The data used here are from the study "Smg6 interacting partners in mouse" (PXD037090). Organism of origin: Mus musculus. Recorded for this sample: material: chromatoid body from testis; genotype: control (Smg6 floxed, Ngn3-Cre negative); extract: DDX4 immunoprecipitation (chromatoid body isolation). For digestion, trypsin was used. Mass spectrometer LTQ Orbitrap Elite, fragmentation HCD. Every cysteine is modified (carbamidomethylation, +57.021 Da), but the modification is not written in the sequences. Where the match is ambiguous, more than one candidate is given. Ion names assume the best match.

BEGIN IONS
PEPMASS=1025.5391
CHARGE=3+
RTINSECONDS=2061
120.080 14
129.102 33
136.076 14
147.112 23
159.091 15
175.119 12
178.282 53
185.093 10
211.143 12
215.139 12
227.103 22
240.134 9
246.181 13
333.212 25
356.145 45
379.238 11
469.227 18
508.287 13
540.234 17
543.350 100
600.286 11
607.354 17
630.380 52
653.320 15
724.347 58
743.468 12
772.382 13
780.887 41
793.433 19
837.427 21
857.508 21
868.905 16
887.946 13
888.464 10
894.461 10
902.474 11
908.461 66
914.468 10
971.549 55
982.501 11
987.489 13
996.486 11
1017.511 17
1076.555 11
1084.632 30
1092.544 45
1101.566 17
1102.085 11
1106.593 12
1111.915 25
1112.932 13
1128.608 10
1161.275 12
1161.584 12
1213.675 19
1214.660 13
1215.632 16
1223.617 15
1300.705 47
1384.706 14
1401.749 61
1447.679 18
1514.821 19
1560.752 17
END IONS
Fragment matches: y1 147.112, y2 246.181, y3 333.212, y5 543.350, y6 630.380, y7 743.468, y8 857.508, y9 971.549, y10 1084.632, y11 1213.675, y12 1300.705, y13 1401.749, y14 1514.821, b4 508.287, b5 607.354, b6 793.433, b7 908.461, b9 1092.544, b12 1447.679, b12²⁺ 724.347, b13 1560.752, b13²⁺ 780.887, b14²⁺ 837.427, b15²⁺ 887.946, y1-H2O 129.102, y4-NH3²⁺ 215.139, int PS 185.093, int PL 211.143, int PE 227.103, int PEE 356.145, int PEEI 469.227, imm. W 159.091
First choice: KHLEVWDPSPEEIITSEINNLSPLSVK
ID confidence: 0.99
Mods: none
Calculated mass: 3073.5972 Da
Error: -0.6 ppm
Matched intensity: 68%
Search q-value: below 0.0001
From protein: RING finger protein 17 (Rnf17, Q99MV7)
Protein's organism: Mus musculus
Measured neutral mass: 3073.595 Da
Residues whose order the peaks leave open: K1-E4, P8-S9, P10-E12, P23-L24